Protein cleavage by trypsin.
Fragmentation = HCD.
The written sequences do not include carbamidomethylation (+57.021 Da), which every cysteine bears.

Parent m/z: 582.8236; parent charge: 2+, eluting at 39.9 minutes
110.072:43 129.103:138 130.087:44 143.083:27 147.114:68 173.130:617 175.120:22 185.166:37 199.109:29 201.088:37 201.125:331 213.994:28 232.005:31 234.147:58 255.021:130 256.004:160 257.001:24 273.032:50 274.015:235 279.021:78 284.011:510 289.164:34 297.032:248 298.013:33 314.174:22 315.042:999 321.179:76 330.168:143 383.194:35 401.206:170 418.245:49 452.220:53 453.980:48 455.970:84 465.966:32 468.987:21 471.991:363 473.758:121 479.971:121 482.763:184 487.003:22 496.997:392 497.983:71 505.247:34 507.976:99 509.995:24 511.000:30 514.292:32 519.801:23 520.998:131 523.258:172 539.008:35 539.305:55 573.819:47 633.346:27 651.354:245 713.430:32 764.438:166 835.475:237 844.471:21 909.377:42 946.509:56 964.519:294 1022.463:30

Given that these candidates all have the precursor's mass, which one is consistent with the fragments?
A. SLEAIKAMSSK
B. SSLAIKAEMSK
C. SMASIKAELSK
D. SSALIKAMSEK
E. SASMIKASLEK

A, peptide SLEAIKAMSSK.

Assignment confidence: 0.99
Assigned peaks: 129.103 (y1-H2O); 130.087 (y1-NH3); 147.114 (y1); 173.130 (a2); 201.088 (internal EA); 201.125 (b2); 234.147 (y2); 314.174 (internal LEA); 321.179 (y3); 330.168 (b3); 383.194 (b4-H2O); 401.206 (b4); 418.245 (y8++); 452.220 (y4); 473.758 (y9-H2O++); 482.763 (y9++); 505.247 (y5-H2O); 514.292 (b5); 523.258 (y5); 539.305 (y10++); 573.819 (prec-H2O++); 633.346 (y6-H2O); 651.354 (y6); 713.430 (b7); 764.438 (y7); 835.475 (y8); 844.471 (b8); 946.509 (y9-H2O); 964.519 (y9)